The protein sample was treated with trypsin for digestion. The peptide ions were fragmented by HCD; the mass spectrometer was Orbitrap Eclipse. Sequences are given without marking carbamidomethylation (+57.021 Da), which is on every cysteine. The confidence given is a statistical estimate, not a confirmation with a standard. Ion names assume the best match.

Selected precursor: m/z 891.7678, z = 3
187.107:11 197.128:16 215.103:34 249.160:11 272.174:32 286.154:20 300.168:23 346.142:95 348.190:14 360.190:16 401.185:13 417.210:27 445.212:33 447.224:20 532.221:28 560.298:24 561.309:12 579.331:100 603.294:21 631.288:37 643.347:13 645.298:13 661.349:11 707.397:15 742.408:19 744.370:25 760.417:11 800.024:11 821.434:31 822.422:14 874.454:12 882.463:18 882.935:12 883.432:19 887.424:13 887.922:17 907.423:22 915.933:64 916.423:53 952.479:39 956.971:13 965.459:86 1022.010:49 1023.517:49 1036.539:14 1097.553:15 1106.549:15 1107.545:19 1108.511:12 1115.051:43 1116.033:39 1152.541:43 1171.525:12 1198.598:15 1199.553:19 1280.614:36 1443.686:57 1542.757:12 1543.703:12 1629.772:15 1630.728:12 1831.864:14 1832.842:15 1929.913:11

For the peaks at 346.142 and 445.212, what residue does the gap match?
Peak-to-peak difference 99.070; matches valine (V), residue mass 99.068.

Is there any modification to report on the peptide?
No modifications to list.

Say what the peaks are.
579.331 [y5], 346.142 [b3], 915.933 [y17²⁺], 1443.686 [y12], 1022.010 [y19²⁺], 1023.517 [y9], 1115.051 [y20²⁺], 1152.541 [y10], 952.479 [y8], 1116.033 [b21-H2O²⁺], 631.288 [b5], 215.103 [b2], 445.212 [b4], 272.174 [internal-WI-CO], 821.434 [y7], 532.221 [internal-DMVW], 744.370 [b6], 300.168 [internal-WI], 907.423 [y17-NH3²⁺], 603.294 [a5], 286.154 [internal-VW], 882.463 [b8-H2O], 887.922 [y16²⁺ iso1], 707.397 [y6], 1106.549 [y20-NH3²⁺], 956.971 [y18-NH3²⁺], 887.424 [y16²⁺], 1542.757 [y13], 1929.913 [y18], 187.107 [a2]

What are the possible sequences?
  VDMVWIVGGSSVYKEAMNQPGHLR	90%

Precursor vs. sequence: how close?
With a calculated m/z of 891.7807, the error comes to -14.5 ppm.

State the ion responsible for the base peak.
Identity of m/z 579.331: y5 - the last 5 residues (PGHLR), charge 1+.

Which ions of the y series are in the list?
y5, y6, y7, y8, y9, y10, y12, y13, y16, y17, y18, y19 and y20.

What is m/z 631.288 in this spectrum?
You are looking at b5 at m/z 631.288, which corresponds to the first 5 residues (VDMVW), charge 1+.